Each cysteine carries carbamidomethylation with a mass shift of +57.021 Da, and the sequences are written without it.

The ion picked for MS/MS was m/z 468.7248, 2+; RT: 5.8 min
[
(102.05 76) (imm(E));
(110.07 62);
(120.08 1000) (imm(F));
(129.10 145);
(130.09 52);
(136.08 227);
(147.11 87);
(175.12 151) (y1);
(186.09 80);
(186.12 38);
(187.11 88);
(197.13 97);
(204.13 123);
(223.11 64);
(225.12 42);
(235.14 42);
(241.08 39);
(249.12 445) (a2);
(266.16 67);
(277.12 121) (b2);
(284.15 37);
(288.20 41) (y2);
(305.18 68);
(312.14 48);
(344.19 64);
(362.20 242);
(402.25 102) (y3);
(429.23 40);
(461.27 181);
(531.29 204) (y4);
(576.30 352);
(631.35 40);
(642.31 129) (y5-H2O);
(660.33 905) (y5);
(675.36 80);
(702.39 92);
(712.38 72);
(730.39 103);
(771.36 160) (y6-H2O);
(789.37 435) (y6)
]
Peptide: FEEENLR
Assignment confidence: 99%
Chemical formula: C40H61N11O15
Monoisotopic mass: 935.4349 Da
Matched intensity: 59%
Bonds covered: 6 of 6
Measured neutral mass: 935.435 Da
Residues whose order the peaks leave open: none

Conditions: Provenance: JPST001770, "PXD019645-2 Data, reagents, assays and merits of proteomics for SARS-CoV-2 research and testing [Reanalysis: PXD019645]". Protease used: trypsin. Which instrument? Orbitrap Fusion Lumos.